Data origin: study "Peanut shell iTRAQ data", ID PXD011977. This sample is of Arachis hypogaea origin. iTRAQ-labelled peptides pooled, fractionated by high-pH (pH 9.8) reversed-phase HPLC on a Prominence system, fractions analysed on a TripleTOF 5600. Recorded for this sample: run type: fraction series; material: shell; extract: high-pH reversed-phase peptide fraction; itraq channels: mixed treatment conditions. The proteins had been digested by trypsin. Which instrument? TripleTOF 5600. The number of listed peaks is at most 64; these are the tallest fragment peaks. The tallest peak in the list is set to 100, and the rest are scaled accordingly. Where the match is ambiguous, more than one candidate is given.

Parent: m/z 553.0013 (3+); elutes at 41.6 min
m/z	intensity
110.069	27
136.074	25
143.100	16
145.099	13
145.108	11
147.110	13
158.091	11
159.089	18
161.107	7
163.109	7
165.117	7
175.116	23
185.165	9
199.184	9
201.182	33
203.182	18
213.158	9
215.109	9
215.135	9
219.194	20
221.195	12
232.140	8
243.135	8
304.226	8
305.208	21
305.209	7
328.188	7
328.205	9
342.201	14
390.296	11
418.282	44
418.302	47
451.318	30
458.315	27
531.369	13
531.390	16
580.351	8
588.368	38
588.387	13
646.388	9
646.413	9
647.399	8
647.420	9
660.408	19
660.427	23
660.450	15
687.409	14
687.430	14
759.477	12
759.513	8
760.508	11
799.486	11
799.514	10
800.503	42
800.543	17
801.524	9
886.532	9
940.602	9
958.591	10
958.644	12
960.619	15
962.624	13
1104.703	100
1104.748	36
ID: [iTRAQ8plex]-LLEVFYHK[iTRAQ8plex] [very high, 99%]
Modifications: an iTRAQ 8-plex tag on the N-terminus and an iTRAQ 8-plex tag on K8; Chemical formula: C66[13C]14H125N17[15N]2O18; Explained intensity: 19%; Precursor neutral mass: 1655.982 Da
Peak identities: y1 = 451.318 | y2 = 588.387 | b1 = 418.302 | b2 = 531.390 | b3 = 660.427 | b4 = 759.477 | a1 = 390.296 | Imm-H = 110.069 | Imm-Y = 136.074